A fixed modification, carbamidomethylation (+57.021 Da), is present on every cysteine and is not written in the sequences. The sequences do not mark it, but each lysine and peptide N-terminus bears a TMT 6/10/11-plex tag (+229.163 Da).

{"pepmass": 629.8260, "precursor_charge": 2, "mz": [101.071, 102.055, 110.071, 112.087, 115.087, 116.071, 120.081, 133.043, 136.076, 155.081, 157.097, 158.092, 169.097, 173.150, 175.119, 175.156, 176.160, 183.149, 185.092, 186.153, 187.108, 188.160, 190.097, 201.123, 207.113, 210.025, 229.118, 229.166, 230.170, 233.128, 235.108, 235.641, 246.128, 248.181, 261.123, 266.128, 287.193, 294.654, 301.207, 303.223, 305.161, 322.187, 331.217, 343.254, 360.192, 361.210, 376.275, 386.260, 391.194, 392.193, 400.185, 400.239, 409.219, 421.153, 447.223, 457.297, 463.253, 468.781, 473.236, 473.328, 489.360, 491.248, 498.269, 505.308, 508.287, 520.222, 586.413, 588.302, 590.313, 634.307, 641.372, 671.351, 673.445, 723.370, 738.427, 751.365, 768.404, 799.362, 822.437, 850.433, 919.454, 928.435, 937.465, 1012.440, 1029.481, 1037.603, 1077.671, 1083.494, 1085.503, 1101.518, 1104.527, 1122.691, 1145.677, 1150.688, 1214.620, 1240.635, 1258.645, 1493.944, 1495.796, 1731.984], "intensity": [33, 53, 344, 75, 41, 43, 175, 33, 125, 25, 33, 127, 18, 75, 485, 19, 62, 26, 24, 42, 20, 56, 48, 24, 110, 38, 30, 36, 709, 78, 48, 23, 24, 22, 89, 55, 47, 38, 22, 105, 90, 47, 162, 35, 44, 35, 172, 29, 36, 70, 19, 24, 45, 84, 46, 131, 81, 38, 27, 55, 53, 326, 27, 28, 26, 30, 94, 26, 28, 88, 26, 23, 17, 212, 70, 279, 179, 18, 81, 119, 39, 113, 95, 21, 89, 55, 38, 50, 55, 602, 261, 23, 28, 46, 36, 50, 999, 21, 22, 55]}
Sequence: TCPYVSFR
Assignment confidence: 99%
PTMs: only the fixed ones; Molecular formula: C54[13C]4H88N13[15N]O15S; Precursor mass error: -0.3 ppm; Explained intensity: 55%; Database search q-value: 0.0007; Observed mass: 1257.637 Da; Order not shown by the fragments: none
Fragment matches:
112.087: immonium R-NH3
120.081: immonium F
133.043: immonium C(cam)
136.076: immonium Y
158.092: y1-NH3
175.119: y1
230.170: tag ion
303.223: a1
305.161: y2-NH3
322.187: y2
331.217: b1
360.192: PYV internal
392.193: y3-NH3
409.219: y3
421.153: CPY internal
447.223: PYVS internal
463.253: a2
473.236: b2-H2O
491.248: b2
508.287: y4
520.222: CPYV internal
588.302: b3
671.351: y5
723.370: a4
751.365: b4
768.404: y6
822.437: a5
850.433: b5
919.454: b6-H2O
928.435: y7
937.465: b6
1258.645: prec

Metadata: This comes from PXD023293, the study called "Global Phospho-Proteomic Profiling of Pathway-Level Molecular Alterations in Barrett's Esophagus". The sample was sourced from Homo sapiens. Experimental condition: material: esophageal biopsy; multiplexed: Barrett's esophagus, paired adjacent normal and non-Barrett's control biopsies. Protease: trypsin. MS used: Q Exactive HF-X. Peaks come from MaxQuant's processed lists, in which most multiply charged fragments are given as 1+.